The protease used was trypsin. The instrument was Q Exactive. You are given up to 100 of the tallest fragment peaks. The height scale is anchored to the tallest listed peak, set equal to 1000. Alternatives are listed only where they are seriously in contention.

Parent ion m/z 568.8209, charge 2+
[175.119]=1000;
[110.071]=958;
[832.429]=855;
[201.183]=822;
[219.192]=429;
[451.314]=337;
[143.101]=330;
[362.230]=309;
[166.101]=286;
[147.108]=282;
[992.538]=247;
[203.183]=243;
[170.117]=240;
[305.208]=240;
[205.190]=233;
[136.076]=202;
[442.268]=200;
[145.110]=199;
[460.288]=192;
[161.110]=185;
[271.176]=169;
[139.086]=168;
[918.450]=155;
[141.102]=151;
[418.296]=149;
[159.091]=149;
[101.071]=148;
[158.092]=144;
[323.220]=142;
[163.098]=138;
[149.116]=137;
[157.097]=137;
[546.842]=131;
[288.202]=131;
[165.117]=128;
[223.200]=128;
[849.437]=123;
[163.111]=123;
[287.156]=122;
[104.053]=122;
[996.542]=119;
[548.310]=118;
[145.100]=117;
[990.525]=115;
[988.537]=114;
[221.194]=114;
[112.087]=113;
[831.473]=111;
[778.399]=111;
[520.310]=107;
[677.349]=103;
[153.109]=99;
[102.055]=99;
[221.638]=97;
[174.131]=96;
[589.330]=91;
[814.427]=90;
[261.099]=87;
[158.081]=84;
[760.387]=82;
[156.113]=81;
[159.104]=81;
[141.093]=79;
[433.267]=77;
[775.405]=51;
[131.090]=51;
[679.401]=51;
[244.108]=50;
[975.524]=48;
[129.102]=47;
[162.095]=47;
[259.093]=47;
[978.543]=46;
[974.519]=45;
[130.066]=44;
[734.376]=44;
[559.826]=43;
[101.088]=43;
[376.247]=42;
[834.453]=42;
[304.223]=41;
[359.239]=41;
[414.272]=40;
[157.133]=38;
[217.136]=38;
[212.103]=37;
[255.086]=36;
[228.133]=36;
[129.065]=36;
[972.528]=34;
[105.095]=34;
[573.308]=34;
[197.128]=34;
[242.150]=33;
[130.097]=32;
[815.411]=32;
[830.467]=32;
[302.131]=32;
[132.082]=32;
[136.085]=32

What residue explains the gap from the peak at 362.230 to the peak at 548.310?
A residue mass of 186.079, that of tryptophan (W), matches the observed gap of 186.080.

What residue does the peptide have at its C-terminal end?
R, that is, arginine.

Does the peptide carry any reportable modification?
Yes. Present: an iTRAQ 8-plex tag on the N-terminus.

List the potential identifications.
(+304.21)-GWETAIR (confidence 99%)

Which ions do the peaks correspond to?
  175.119 y1
  362.230 b1
  305.208 cleaved tag
  460.288 y4
  271.176 y2-NH3
  159.091 Imm-W
  158.092 y1-NH3
  288.202 y2
  849.437 b5
  548.310 b2
  112.087 Imm-R-NH3
  778.399 b4
  520.310 a2
  677.349 b3
  102.055 Imm-E
  589.330 y5
  760.387 b4-H2O
  775.405 y6
  359.239 y3
  302.131 internal-ETA

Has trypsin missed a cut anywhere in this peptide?
No missed cleavages.